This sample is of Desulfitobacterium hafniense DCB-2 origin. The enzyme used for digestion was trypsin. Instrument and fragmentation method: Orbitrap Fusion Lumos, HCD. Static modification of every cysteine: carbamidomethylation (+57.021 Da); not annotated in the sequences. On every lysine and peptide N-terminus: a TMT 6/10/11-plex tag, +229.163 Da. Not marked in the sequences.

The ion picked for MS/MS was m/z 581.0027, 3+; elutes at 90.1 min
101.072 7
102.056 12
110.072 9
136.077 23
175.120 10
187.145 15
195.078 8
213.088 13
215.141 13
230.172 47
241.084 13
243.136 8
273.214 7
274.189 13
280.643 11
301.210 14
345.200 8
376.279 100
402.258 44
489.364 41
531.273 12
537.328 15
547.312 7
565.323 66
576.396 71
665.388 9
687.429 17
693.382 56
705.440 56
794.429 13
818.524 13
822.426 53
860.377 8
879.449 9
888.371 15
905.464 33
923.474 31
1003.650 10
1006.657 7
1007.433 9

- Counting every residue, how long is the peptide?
  It contains 11 residues.

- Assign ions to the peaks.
  m/z 376.279: y1 +K
m/z 489.364: y2 +L
m/z 576.396: y3 +S
m/z 705.440: y4 +E
m/z 818.524: y5 +L
m/z 301.210: b1 +A
m/z 402.258: b2 +T
m/z 565.323: b3 +Y
m/z 693.382: b4 +Q
m/z 822.426: b5 +E
m/z 923.474: b6 +T
m/z 687.429: y4-H2O
m/z 547.312: b3-H2O
m/z 905.464: b6-H2O
m/z 273.214: a1
m/z 537.328: a3
m/z 665.388: a4
m/z 794.429: a5
m/z 187.145: internal TL-CO
m/z 215.141: internal TL
m/z 243.136: internal LE
m/z 101.072: imm(Q)
m/z 102.056: imm(E)
m/z 136.077: imm(Y)
m/z 230.172: whole tag

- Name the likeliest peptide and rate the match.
  ATYQETLESLK
Confidence: high

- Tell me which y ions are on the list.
  y1, y2, y3, y4 and y5.

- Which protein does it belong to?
  UDP-N-acetylglucosamine--N-acetylmuramyl-(pentapeptide) pyrophosphoryl-undecaprenol N-acetylglucosamine transferase (murG, B8FT56), residues 228 to 238.